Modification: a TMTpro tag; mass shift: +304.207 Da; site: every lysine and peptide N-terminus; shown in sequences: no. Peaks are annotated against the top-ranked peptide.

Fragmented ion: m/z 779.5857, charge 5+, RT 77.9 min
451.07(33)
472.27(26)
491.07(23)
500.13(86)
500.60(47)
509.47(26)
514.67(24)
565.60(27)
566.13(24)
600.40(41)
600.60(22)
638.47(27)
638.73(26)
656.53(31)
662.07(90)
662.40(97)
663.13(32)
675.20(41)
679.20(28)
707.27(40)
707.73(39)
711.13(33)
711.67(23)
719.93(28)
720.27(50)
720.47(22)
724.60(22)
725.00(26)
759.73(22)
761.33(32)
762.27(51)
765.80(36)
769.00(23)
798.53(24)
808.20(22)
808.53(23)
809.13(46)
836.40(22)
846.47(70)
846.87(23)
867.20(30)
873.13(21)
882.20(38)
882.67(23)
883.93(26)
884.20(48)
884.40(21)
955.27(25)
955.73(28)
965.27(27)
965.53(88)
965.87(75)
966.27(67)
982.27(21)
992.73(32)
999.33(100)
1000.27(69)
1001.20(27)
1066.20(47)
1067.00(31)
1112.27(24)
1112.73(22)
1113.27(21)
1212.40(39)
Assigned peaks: y5 = 675.20; y8 = 999.33; y14^2 = 882.20; y15^2 = 955.73; y18^2 = 1112.27; b4 = 720.27; b5 = 867.20; b7^2 = 707.27; b12^2 = 992.73; b13^2 = 1066.20; b15^2 = 1212.40; y7-H2O = 884.40; y8 M+1 = 1000.27
Assignment: ADNN(+0.98)FNKEQQNAFYEILNMPNLNEEQR picked at isotope +1
Match confidence: 20%
Alternatives: ADNN(+0.98)FN(+0.98)KEQQNAFYEILNMPNLNEEQR (15%); ADN(+0.98)NFN(+0.98)KEQQNAFYEILNMPNLNEEQR (10%); ADNN(+0.98)FNKEQ(+0.98)QNAFYEILNMPNLNEEQR (10%)
Observed mass: 3892.892 Da (M+1 peak)

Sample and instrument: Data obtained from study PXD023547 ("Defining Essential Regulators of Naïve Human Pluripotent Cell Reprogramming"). Source organism: Homo sapiens. Experimental condition: material: pluripotent stem cell chromatin; extract: anti-PCGF3+5 chromatin immunoprecipitation (RIME). For digestion, trypsin was used. Which instrument and fragmentation? Orbitrap Fusion Lumos and CID. MS2 resolution: low (0.5 m/z tolerance).